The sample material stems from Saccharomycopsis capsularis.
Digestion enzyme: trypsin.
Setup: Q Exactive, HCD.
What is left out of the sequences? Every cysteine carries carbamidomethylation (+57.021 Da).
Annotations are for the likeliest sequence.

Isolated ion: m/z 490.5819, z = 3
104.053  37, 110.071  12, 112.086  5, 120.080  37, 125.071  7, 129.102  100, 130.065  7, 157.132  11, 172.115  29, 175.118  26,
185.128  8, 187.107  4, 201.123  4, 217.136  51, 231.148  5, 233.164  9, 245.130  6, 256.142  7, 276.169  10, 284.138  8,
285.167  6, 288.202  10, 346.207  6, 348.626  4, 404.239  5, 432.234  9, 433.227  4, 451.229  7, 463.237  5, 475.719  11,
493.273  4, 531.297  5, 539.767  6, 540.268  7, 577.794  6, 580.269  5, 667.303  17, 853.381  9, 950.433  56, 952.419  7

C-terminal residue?
The residue is arginine (R).

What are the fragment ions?
m/z 175.118: y1+ +R
m/z 451.229: y3+ +FE
m/z 580.269: y4+ +E
m/z 667.303: y5+ +S
m/z 853.381: y6+ +W
m/z 950.433: y7+ +P
m/z 475.719: y7++
m/z 539.767: y8++ +K
m/z 245.130: b2+ +ML
m/z 217.136: a2+
m/z 256.142: internal-PW-CO
m/z 276.169: internal-FK
m/z 284.138: internal-PW
m/z 104.053: Imm-M
m/z 112.086: Imm-R-NH3
m/z 120.080: Imm-F
m/z 540.268: y8++ isotope

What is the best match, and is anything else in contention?
MLFKPWSEFER (almost certain)

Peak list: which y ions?
y1, y3, y4, y5, y6, y7 and y8.

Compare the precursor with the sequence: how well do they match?
Theoretical m/z 490.5797; mass error +4.5 ppm.

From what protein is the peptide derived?
Proteasome assembly chaperone 1 (DASC09_001740, A0AAV5QES9, Saccharomycopsis crataegensis), residues 1 to 11.

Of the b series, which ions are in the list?
b2.